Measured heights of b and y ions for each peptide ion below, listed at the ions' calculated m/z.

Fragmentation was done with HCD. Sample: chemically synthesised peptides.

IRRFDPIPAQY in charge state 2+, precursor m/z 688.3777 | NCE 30
310.140 1 y2+
344.698 1 b5++
478.230 9 y4+
597.841 2 b10++
688.366 100 y6+

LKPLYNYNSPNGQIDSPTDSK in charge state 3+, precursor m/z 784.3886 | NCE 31
147.113 11 y1+
234.145 38 y2+
242.186 24 b2+
339.239 4 b3+
349.172 16 y3+
450.219 6 y4+
547.272 72 y5+
615.386 4 b5+
629.799 16 y12++
634.304 77 y6+
673.315 6 y13++
681.346 4 b12++
729.429 2 b6+
749.331 100 y7+
862.415 58 y8+
892.493 6 b7+
951.473 3 b17++
990.474 11 y9+
1006.536 9 b8+
1047.495 30 y10+
1055.490 2 y19++
1059.510 2 b19++
1093.568 16 b9+
1161.538 15 y11+
1258.591 17 y12+
1304.663 3 b11+
1345.623 5 y13+
1361.685 2 b12+
1459.666 2 y14+
1489.743 3 b13+

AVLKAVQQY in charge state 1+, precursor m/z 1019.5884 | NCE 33
171.113 27 b2+
182.081 4 y1+
284.197 22 b3+
310.140 8 y2+
412.292 32 b4+
438.198 4 y3+
483.329 100 b5+
582.397 56 b6+
710.456 18 b7+
736.399 23 y6+
838.515 11 b8+
849.483 11 y7+

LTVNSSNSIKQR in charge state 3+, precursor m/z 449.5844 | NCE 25
175.119 2 y1+
215.139 20 b2+
216.140 2 y3++
303.178 2 y2+
373.219 1 y6++
416.735 6 y7++
431.272 4 y3+
460.251 17 y8++
517.273 58 y9++
544.357 1 y4+
566.807 100 y10++
617.331 49 y11++
631.389 2 y5+
745.432 4 y6+
832.464 3 y7+
919.496 5 y8+
1033.538 3 y9+

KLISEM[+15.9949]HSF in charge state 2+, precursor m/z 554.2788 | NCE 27
166.086 23 y1+
242.186 26 b2+
253.118 35 y2+
355.270 31 b3+
390.177 15 y3+
428.223 44 b7++
442.302 4 b4+
471.739 82 b8++
537.213 11 y4+
571.345 8 b5+
666.255 7 y5+
718.380 12 b6+
753.287 69 y6+
855.439 29 b7+
866.371 100 y7+
979.455 55 y8+